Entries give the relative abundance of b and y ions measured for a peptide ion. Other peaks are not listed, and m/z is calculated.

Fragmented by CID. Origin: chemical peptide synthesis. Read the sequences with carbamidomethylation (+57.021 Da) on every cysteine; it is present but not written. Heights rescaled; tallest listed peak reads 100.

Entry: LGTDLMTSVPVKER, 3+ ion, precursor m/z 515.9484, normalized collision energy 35
171.113=5%[b_2] 272.160=3%[b_3] 314.692=40%[y_5++] 364.227=7%[y_6++] 387.187=7%[b_4]
407.743=5%[y_7++] 432.257=7%[y_3] 458.267=27%[y_8++] 500.271=7%[b_5] 523.787=57%[y_9++]
531.325=3%[y_4] 580.329=32%[y_10++] 628.378=40%[y_5] 631.312=3%[b_6] 637.842=38%[y_11++]
688.366=98%[y_12++] 716.877=100%[y_13++]

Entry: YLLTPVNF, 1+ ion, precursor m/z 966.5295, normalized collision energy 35
280.129=5%[y_2] 476.250=100%[y_4] 491.286=6%[b_4] 577.298=25%[y_5] 588.339=2%[b_5]
687.408=12%[b_6] 690.382=9%[y_6] 801.451=39%[b_7]

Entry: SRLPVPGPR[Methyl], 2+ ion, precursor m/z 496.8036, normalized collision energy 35
189.135=9%[y_1] 220.634=1%[y_4++] 227.642=3%[b_4++] 244.140=31%[b_2] 270.169=2%[y_5++]
277.176=2%[b_5++] 286.187=4%[y_2] 318.695=3%[y_6++] 343.209=3%[y_3] 354.214=2%[b_7++]
357.224=13%[b_3] 375.237=6%[y_7++] 402.740=2%[b_8++] 440.262=62%[y_4] 453.288=7%[y_8++]
454.277=5%[b_4] 539.330=5%[y_5] 553.346=73%[b_5] 636.383=100%[y_6] 650.398=3%[b_6]
707.420=21%[b_7] 749.467=71%[y_7] 804.473=20%[b_8]

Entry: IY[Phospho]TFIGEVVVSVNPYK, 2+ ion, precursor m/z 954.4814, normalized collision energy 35
310.176=2%[y_2] 357.121=13%[b_2] 407.229=16%[y_3] 458.169=9%[b_3] 521.272=19%[y_4]
567.314=5%[y_10++] 595.824=6%[y_11++] 605.237=16%[b_4] 620.340=13%[y_5] 652.366=8%[y_12++]
707.372=75%[y_6] 718.321=23%[b_5] 725.901=17%[y_13++] 775.343=15%[b_6] 776.424=11%[y_14++]
806.441=51%[y_7] 897.939=61%[y_15++] 904.385=39%[b_7] 905.509=86%[y_8] 1003.454=35%[b_8]
1004.578=41%[y_9] 1102.522=35%[b_9] 1133.620=19%[y_10] 1190.642=100%[y_11] 1201.590=51%[b_10]
1288.622=9%[b_11] 1303.726=17%[y_12] 1387.691=7%[b_12] 1450.794=7%[y_13] 1501.734=22%[b_13]
1551.842=13%[y_14] 1761.850=8%[b_15]

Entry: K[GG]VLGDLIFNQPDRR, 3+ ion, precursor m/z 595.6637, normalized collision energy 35
314.177=4%[b_5++] 331.220=3%[y_2] 342.214=5%[b_2] 455.298=5%[b_3] 557.816=12%[b_9++]
579.823=11%[y_9++] 627.346=1%[b_5] 637.336=2%[y_10++] 665.847=30%[y_11++] 722.389=100%[y_12++]
771.923=7%[y_13++] 1454.764=2%[b_12]

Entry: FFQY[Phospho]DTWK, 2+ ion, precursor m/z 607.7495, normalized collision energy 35
295.144=25%[b_2] 333.192=4%[y_2] 423.203=9%[b_3] 434.240=9%[y_3] 460.681=22%[y_6++]
534.215=40%[y_7++] 549.267=7%[y_4] 666.232=4%[b_4] 781.259=7%[b_5] 792.296=63%[y_5]
882.307=2%[b_6] 920.355=100%[y_6] 1067.423=6%[y_7] 1068.386=5%[b_7]

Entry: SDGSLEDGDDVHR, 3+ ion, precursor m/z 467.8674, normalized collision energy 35
175.119=5%[y_1] 203.066=12%[b_2] 260.088=2%[b_3] 263.640=1%[y_4++] 312.178=4%[y_2]
347.120=2%[b_4] 349.664=5%[y_6++] 407.178=7%[y_7++] 411.246=3%[y_3] 460.204=1%[b_5]
471.699=4%[y_8++] 526.273=2%[y_4] 528.241=44%[y_9++] 571.757=7%[y_10++] 600.268=100%[y_11++]
657.781=8%[y_12++] 698.322=1%[y_6] 704.273=2%[b_7]

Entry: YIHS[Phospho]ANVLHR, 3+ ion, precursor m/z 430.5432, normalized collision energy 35
156.593=4%[y_2++] 175.119=15%[y_1] 207.610=1%[b_3++] 213.135=12%[y_3++] 262.669=10%[y_4++]
277.155=22%[b_2] 312.178=65%[y_2] 319.690=4%[y_5++] 326.628=4%[b_5++] 355.209=9%[y_6++]
383.650=14%[b_6++] 414.214=10%[b_3] 425.262=64%[y_3] 438.708=3%[y_7++] 489.726=4%[b_8++]
507.237=100%[y_8++] 524.330=14%[y_4] 558.255=3%[b_9++] 563.779=9%[y_9++] 581.212=1%[b_4]
638.373=2%[y_5] 652.249=2%[b_5] 709.410=1%[y_6] 766.292=14%[b_6] 865.360=12%[b_7]
978.444=1%[b_8]

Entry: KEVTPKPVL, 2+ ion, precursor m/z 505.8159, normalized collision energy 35
231.170=2%[y_2] 258.145=10%[b_2] 327.713=4%[y_6++] 328.223=37%[y_3] 357.213=23%[b_3]
390.734=9%[b_7++] 440.269=100%[b_8++] 456.318=9%[y_4] 458.261=33%[b_4] 553.371=45%[y_5]
555.314=4%[b_5] 654.419=27%[y_6] 683.409=47%[b_6] 753.487=48%[y_7] 780.461=3%[b_7]
879.530=6%[b_8] 882.529=69%[y_8]

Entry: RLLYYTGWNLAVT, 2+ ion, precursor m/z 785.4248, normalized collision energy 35
383.277=1%[b_3] 546.340=4%[b_4] 584.301=2%[b_9++] 640.843=18%[b_10++] 676.362=62%[b_11++]
703.377=7%[y_6] 709.403=4%[b_5] 725.896=100%[b_12++] 810.451=2%[b_6] 861.446=2%[y_8]
867.472=1%[b_7] 1024.510=2%[y_9] 1053.552=6%[b_8] 1167.595=4%[b_9] 1187.573=1%[y_10]
1280.679=6%[b_10] 1351.716=13%[b_11]